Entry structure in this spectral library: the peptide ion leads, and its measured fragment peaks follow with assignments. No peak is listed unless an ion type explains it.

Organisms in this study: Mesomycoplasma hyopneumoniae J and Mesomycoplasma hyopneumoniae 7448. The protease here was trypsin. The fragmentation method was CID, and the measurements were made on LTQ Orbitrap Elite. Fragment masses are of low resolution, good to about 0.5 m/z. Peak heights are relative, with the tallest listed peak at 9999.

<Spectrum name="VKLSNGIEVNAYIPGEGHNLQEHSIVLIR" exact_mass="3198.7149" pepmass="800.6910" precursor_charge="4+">
<x>600.4 778.7 841.4 900.1 956.7 1038.2 1288.8 1401.9 1402.9</x>
<height>2619 1301 232 9999 1068 586 358 431 198</height>
<label>"y16+++" "b15++" "b8" "y16++" "y17++" "y18++" "b12" "b13" "b13 iso1"</label>
</Spectrum>
Reliability: high